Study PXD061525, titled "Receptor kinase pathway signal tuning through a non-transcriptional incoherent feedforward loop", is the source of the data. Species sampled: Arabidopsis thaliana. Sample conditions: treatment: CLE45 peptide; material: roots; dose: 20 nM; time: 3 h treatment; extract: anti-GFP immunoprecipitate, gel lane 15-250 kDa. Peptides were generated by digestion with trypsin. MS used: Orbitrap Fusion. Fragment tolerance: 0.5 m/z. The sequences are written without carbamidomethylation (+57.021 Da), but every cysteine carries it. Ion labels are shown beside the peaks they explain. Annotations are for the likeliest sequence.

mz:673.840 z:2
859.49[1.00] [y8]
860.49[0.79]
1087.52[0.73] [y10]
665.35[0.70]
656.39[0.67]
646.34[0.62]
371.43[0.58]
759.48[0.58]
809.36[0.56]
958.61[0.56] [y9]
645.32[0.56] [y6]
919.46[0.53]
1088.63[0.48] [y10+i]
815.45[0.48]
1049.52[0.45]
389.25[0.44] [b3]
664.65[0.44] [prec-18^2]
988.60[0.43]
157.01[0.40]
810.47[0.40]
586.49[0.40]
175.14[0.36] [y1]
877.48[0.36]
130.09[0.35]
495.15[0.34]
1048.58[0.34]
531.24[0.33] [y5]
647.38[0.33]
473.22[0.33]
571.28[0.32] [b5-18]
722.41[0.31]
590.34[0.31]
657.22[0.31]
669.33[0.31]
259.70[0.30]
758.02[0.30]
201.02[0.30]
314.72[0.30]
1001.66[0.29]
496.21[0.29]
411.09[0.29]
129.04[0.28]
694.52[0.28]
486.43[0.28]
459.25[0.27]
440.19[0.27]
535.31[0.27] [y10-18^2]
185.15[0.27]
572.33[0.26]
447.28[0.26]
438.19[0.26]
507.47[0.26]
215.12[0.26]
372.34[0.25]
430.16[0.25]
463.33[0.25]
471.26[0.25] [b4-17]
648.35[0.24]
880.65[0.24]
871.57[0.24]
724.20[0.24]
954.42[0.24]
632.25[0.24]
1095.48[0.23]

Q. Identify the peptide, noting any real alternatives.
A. QMEVTINGIGER
Match confidence: 0.99

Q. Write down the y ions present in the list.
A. y1, y5, y6, y8, y9 and y10.

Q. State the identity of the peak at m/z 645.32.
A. Peak at m/z 645.32, assigned y6: the last 6 residues (NGIGER), charge 1+.

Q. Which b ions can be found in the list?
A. b3.